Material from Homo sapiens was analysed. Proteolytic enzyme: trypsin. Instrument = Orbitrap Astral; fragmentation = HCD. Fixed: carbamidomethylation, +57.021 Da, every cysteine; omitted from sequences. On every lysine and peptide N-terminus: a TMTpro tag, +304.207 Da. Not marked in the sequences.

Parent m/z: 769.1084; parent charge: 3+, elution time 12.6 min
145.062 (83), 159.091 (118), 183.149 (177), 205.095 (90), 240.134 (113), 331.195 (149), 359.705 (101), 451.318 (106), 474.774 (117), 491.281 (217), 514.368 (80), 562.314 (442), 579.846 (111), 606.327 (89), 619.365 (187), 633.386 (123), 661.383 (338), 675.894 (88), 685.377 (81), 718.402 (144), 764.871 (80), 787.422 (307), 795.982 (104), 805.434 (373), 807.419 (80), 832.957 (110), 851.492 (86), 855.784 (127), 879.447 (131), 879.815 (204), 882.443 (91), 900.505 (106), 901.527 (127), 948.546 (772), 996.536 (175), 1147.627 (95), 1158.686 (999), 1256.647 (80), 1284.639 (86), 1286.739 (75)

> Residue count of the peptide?
19 amino acid residues.

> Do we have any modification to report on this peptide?
The answer is no.

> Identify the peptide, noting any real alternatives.
- GEAVGSITQPLPSSYLIIR, 0.99

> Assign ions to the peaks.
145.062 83 GS internal
159.091 118 ?
183.149 177 ?
205.095 90 ?
240.134 113 ?
331.195 149 ?
359.705 101 ?
451.318 106 ?
474.774 117 y8++
491.281 217 b2
514.368 80 y4
562.314 442 b3
579.846 111 y10++
606.327 89 ?
619.365 187 ?
633.386 123 a4
661.383 338 b4
675.894 88 ?
685.377 81 ?
718.402 144 b5
764.871 80 ?
787.422 307 b6-H2O
795.982 104 ?
805.434 373 b6
807.419 80 ?
832.957 110 ?
851.492 86 y7
855.784 127 ?
879.447 131 ?
879.815 204 ?
882.443 91 ?
900.505 106 b7-H2O
901.527 127 ?
948.546 772 y8
996.536 175 ?
1147.627 95 b9
1158.686 999 y10
1256.647 80 ?
1284.639 86 ?
1286.739 75 y11